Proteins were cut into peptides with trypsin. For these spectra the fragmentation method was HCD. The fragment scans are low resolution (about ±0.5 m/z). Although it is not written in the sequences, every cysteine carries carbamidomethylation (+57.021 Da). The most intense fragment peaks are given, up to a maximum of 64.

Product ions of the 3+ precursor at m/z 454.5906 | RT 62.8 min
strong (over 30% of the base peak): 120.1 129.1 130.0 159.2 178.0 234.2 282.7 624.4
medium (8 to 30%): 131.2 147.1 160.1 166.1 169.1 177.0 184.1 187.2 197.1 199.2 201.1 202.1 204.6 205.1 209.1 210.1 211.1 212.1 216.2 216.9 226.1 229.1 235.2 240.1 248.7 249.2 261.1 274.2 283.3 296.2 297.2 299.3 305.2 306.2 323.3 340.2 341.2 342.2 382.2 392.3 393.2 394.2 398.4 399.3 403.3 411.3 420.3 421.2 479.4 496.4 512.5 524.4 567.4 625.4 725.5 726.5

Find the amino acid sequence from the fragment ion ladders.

The precursor at m/z 454.5906, charge 3+, has a neutral mass of 1360.750 Da.

From a start of water plus a proton (19.018), the y ions read from the C-terminal end:
y1 147.1: +128.1 = K/Q
y2 234.2: +87.1 = S
y3 420.3: +186.1 = W
y4 567.4: +147.1 = F
y5 624.4: +57.0 = G
Going from the last y ion to the whole peptide (MH+): 737.4 = an open gap

b series, read from the N-terminus, starting from a proton (1.007):
b2 212.1: +211.1 = maybe N + P; order not shown
b3 340.2: +128.1 = K/Q
b4 411.3: +71.1 = A
b5 524.4: +113.1 = L/I

Between the cleavages of b 524.4 and y 624.4, by the precursor mass: 214.0 = maybe D + V, or L/I + T; order not shown

These singly charged ions give only part of the sequence: [211.1 Da](K/Q)AL[214.0 Da]GFWS(K/Q). Any L could be I.

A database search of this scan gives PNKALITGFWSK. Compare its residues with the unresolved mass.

PN weighs 211.096, for the gap of 211.1.
IT weighs 214.132, for the gap of 214.0.
Whole peptide: calculated 1360.750 Da, measured 1360.750.

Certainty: high
What each peak is: 120.1 -> immonium F, 129.1 -> y1-H2O+, 147.1 -> y1+, 159.2 -> immonium W, 184.1 -> a2+, 212.1 -> b2+, 216.2 -> y2-H2O+, 234.2 -> y2+, 340.2 -> b3+, 398.4 -> b8++, 411.3 -> b4+, 420.3 -> y3+, 421.2 -> y3+ isotope, 496.4 -> a5+, 524.4 -> b5+, 567.4 -> y4+, 624.4 -> y5+, 625.4 -> y5+ isotope